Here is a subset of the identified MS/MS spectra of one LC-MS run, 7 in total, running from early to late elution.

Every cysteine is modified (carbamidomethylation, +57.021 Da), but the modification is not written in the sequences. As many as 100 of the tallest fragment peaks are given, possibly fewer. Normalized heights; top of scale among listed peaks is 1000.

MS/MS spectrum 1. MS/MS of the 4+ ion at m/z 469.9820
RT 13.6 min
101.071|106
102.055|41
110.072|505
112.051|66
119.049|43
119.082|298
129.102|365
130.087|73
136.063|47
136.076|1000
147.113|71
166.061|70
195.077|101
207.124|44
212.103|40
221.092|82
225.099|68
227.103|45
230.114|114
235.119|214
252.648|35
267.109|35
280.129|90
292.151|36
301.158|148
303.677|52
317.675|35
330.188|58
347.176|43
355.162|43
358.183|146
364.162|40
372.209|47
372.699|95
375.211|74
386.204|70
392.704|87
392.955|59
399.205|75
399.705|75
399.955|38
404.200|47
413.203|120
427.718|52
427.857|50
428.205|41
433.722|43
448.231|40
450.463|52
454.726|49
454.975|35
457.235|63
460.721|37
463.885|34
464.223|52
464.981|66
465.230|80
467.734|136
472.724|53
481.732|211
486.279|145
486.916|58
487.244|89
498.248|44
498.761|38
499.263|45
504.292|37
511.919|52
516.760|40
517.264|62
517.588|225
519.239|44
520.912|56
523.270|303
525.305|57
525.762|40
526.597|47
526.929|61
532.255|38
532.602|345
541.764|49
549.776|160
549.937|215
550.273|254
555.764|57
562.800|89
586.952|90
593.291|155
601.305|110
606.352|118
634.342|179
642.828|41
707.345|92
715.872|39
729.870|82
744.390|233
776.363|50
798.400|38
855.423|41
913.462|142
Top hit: TQPHEVSPEQPKDQEK
Match confidence: very strong
Alternatives: none close
Peak labels: 101.071 [immonium Q], 102.055 [immonium E], 110.072 [immonium H], 129.102 [y1-H2O], 130.087 [y1-NH3], 147.113 [y1], 212.103 [b2-H2O], 230.114 [b2], 355.162 [int(PEQ)], 364.162 [int(PHE)], 372.699 [y6^2+], 386.204 [y3-H2O], 413.203 [int(EVSP)], 427.718 [y7-H2O^2+], 464.223 [b4], 517.588 [y13^3+], 519.239 [y4], 549.776 [y9^2+], 549.937 [y14^3+], 550.273 [y14^3+ isotope], 593.291 [y10^2+], 642.828 [y11^2+], 707.345 [y12^2+], 744.390 [y6], 855.423 [y7-NH3]

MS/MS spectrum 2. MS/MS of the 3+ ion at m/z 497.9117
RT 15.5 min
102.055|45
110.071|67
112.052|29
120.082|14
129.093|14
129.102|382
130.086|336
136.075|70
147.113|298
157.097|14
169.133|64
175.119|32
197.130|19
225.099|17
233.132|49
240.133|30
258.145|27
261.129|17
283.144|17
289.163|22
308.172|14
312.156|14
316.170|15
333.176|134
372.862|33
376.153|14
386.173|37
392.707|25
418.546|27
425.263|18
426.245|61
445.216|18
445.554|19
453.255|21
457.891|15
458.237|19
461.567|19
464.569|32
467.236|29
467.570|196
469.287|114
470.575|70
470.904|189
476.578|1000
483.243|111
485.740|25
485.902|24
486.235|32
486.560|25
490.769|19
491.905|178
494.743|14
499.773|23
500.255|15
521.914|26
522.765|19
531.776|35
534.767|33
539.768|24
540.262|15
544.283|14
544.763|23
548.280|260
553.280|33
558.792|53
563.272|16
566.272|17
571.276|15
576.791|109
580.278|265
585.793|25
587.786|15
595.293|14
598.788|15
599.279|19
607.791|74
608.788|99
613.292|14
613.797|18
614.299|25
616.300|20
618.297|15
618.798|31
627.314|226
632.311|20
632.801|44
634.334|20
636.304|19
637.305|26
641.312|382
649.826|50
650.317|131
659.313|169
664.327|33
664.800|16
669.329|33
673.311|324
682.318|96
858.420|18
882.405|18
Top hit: M[Oxidation]IDRNLREDGEK
Match confidence: very strong
Alternatives: none close
Peak labels: 102.055 [immonium E], 129.102 [y1-H2O], 130.086 [y1-NH3], 147.113 [y1], 197.130 [b2-CH4SO], 233.132 [a2], 258.145 [y2-H2O], 261.129 [b2], 312.156 [b3-CH4SO], 333.176 [y3], 372.862 [y9^3+], 376.153 [b3], 476.578 [prec-CH4SO^3+], 491.905 [prec-H2O^3+], 522.765 [b8^2+], 558.792 [y9^2+], 571.276 [b9-H2O^2+], 580.278 [b9^2+], 607.791 [y10-NH3^2+], 608.788 [b10^2+], 616.300 [y10^2+], 664.327 [y11-NH3^2+], 664.800 [b11-NH3^2+], 673.311 [b11^2+]

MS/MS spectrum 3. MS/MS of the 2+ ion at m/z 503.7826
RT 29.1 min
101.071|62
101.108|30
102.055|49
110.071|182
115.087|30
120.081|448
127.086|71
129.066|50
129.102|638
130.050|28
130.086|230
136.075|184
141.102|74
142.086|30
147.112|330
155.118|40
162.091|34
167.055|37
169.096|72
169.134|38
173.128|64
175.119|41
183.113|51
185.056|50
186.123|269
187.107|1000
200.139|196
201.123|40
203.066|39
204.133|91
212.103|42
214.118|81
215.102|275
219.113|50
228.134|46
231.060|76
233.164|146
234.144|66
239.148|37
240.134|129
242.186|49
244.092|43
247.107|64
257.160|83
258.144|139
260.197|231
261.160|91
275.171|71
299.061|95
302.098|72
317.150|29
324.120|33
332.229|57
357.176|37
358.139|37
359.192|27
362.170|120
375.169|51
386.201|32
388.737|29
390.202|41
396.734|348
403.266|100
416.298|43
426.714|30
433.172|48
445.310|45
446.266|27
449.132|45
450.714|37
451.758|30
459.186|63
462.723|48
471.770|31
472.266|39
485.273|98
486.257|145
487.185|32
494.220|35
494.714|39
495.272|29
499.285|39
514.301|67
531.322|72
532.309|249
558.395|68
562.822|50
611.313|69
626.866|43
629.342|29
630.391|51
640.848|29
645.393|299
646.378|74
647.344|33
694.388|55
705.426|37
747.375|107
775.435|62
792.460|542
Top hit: DVFIEKQK
Match confidence: very strong
Alternatives: none close
Peak labels: 101.071 [immonium Q], 101.108 [immonium K], 102.055 [immonium E], 120.081 [immonium F], 129.102 [y1-H2O], 130.086 [y1-NH3], 147.112 [y1], 187.107 [a2], 215.102 [b2], 233.164 [int(FI-CO)], 257.160 [y2-H2O], 258.144 [y2-NH3], 261.160 [int(FI)], 275.171 [y2], 362.170 [b3], 386.201 [int(EKQ)], 390.202 [int(FIE)], 396.734 [y6^2+], 403.266 [y3], 446.266 [y7^2+], 495.272 [prec-NH3^2+], 499.285 [int(IEKQ)], 514.301 [y4-H2O], 532.309 [y4], 645.393 [y5], 775.435 [y6-NH3], 792.460 [y6]

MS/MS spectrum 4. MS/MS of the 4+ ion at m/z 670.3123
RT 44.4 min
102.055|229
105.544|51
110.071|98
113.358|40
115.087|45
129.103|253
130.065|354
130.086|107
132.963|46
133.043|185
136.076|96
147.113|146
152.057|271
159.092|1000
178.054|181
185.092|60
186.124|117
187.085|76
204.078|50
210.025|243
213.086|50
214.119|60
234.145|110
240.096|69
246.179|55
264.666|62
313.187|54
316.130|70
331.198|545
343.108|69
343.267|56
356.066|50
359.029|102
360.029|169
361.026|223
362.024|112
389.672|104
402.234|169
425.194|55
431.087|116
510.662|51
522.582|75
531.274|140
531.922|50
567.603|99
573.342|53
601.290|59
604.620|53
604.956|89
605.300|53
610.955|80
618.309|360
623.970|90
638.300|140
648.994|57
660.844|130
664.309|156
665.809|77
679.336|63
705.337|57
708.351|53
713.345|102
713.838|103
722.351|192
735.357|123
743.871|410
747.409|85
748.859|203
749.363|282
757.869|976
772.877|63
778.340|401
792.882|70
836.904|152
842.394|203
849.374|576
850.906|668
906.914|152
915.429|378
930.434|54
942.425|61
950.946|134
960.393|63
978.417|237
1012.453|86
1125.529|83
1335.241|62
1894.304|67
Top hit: QESGRAGVRPSSSGSAWEACSEAPSK
Match confidence: strong
Alternatives: none close
Peak labels: 102.055 [immonium E], 129.103 [y1-H2O], 130.086 [y1-NH3], 133.043 [immonium C(cam)], 147.113 [y1], 159.092 [immonium W], 185.092 [int(PS)], 234.145 [y2], 240.096 [b2-H2O], 313.187 [y3-H2O], 316.130 [int(WE)], 331.198 [y3], 389.672 [y7^2+], 402.234 [y4], 425.194 [y8^2+], 531.274 [y5], 567.603 [b17^3+], 601.290 [y6-NH3], 618.309 [y6], 638.300 [y25^4+], 665.809 [prec-H2O^4+], 713.345 [b15-H2O^2+], 713.838 [b15-NH3^2+], 722.351 [b15^2+], 748.859 [b16-H2O^2+], 749.363 [b16-NH3^2+], 757.869 [b16^2+], 778.340 [y7], 842.394 [b17-NH3^2+], 849.374 [y8], 850.906 [b17^2+], 906.914 [b18-NH3^2+], 915.429 [b18^2+], 942.425 [b19-NH3^2+], 950.946 [b19^2+], 978.417 [y9]

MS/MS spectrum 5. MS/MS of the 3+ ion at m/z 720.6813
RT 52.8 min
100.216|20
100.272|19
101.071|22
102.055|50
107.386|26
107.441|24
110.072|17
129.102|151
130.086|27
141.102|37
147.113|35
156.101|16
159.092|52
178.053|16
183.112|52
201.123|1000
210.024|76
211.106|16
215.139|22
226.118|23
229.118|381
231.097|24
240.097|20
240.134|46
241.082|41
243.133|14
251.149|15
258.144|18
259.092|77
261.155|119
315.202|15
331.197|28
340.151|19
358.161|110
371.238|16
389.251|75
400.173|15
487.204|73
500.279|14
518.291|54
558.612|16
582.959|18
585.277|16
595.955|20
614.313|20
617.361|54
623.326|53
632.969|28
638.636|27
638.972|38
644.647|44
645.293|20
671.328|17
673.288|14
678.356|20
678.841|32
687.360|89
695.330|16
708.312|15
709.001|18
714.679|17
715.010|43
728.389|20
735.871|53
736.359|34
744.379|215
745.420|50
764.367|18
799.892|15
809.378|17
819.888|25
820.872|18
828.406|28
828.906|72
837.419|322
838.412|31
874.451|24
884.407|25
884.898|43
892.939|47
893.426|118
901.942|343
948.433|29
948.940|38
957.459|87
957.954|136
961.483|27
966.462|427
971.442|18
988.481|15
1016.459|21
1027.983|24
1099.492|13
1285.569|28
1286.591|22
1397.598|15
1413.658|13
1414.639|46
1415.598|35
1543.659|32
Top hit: DLEEWNQRQSEQVEKNK
Match confidence: very strong
Alternatives: none close
Peak labels: 101.071 [immonium Q], 102.055 [immonium E], 129.102 [y1-H2O], 130.086 [y1-NH3], 147.113 [y1], 159.092 [immonium W], 201.123 [a2], 211.106 [b2-H2O], 215.139 [int(LE-CO)], 229.118 [b2], 231.097 [int(EE-CO)], 240.134 [int(EK-H2O)], 241.082 [int(EE-H2O)], 243.133 [int(LE)], 258.144 [int(EK)], 259.092 [int(EE)], 261.155 [y2], 340.151 [b3-H2O], 358.161 [b3], 371.238 [y3-H2O], 389.251 [y3], 487.204 [b4], 500.279 [y4-H2O], 518.291 [y4], 617.361 [y5], 623.326 [y10^2+], 644.647 [y15^3+], 673.288 [b5], 678.356 [y11-H2O^2+], 678.841 [y11-NH3^2+], 687.360 [y11^2+], 708.312 [b11^2+], 714.679 [prec-H2O^3+], 715.010 [prec-NH3^3+], 728.389 [y6-NH3], 735.871 [y12-NH3^2+], 744.379 [y12^2+], 745.420 [y6], 828.406 [y13-H2O^2+], 828.906 [y13-NH3^2+], 837.419 [y13^2+], 874.451 [y7], 892.939 [y14-H2O^2+], 893.426 [y14-NH3^2+], 901.942 [y14^2+], 957.459 [y15-H2O^2+], 957.954 [y15-NH3^2+], 961.483 [y8], 966.462 [y15^2+], 1397.598 [b11-H2O], 1543.659 [b12]

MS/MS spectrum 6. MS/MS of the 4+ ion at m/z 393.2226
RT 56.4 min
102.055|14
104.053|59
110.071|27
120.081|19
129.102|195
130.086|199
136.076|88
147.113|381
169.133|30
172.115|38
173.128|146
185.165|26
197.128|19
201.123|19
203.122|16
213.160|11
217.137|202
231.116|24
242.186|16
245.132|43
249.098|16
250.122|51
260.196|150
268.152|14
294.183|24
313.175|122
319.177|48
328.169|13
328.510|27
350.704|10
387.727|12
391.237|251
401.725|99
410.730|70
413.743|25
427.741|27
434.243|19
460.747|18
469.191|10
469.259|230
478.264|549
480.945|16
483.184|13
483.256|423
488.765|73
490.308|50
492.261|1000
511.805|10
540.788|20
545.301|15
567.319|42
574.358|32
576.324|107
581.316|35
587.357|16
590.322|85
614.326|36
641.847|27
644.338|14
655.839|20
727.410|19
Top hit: EHARRIGYPVMIK
Match confidence: very strong
Alternatives: none close
Peak labels: 102.055 [a1], 104.053 [immonium M], 110.071 [immonium H], 129.102 [y1-H2O], 130.086 [y1-NH3], 136.076 [immonium Y], 147.113 [y1], 169.133 [int(PV-CO)], 197.128 [int(PV)], 203.122 [int(VM-CO)], 217.137 [int(MI-CO)], 231.116 [int(VM)], 242.186 [y2-H2O], 245.132 [int(MI)], 249.098 [b2-H2O], 260.196 [y2], 294.183 [y5^2+], 328.169 [int(PVM)], 328.510 [b8^3+], 391.237 [y3], 401.725 [b7-H2O^2+], 410.730 [b7^2+], 480.945 [y12^3+], 483.256 [b8-H2O^2+], 490.308 [y4], 492.261 [b8^2+], 540.788 [b9^2+], 581.316 [b10-H2O^2+], 587.357 [y5], 590.322 [b10^2+], 655.839 [b11^2+]

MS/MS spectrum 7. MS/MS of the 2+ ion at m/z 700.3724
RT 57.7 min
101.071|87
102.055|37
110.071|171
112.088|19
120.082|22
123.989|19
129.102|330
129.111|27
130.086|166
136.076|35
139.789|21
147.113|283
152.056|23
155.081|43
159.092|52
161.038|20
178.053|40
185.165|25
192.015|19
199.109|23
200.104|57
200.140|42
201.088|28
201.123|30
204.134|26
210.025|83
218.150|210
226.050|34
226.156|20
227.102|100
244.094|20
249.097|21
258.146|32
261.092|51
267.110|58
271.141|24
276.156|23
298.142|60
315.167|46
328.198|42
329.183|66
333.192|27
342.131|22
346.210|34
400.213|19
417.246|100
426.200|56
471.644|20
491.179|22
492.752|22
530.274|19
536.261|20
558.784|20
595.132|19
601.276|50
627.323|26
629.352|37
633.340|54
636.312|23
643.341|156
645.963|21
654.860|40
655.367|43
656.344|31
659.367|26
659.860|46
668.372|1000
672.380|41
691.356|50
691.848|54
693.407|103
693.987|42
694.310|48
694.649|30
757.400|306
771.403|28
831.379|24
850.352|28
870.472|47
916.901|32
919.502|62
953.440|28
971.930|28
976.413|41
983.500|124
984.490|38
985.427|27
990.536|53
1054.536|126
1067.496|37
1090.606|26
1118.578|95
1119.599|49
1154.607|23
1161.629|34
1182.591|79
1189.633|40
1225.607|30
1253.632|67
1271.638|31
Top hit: [Acetyl]-AM[Oxidation]LRVQPEAQAK
Match confidence: very strong
Alternatives: none close
Peak labels: 101.071 [immonium Q], 102.055 [immonium E], 112.088 [immonium R-NH3], 129.102 [y1-H2O], 130.086 [y1-NH3], 147.113 [y1], 200.140 [y2-H2O], 201.123 [y2-NH3], 218.150 [y2], 261.092 [b2], 271.141 [int(AQA)], 298.142 [int(PEA)], 328.198 [y3-H2O], 329.183 [y3-NH3], 346.210 [y3], 400.213 [y4-NH3], 417.246 [y4], 426.200 [int(QPEA)], 530.274 [b4], 627.323 [b11^2+], 629.352 [b5], 643.341 [y6], 668.372 [prec-CH4SO^2+], 691.356 [prec-H2O^2+], 691.848 [prec-NH3^2+], 693.407 [b6-CH4SO], 757.400 [b6], 771.403 [y7], 870.472 [y8], 919.502 [b8-CH4SO], 983.500 [b8], 990.536 [b9-CH4SO], 1054.536 [b9], 1154.607 [a10], 1182.591 [b10], 1189.633 [b11-CH4SO], 1253.632 [b11]

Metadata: The sample under study is from Homo sapiens. Recorded for this sample: material: brain; extract: sarkosyl-insoluble fraction; clinical group: Parkinson's disease; method: label-free LC-MS/MS, Q Exactive Plus. Cleavage enzyme: trypsin. Acquired with HCD fragmentation.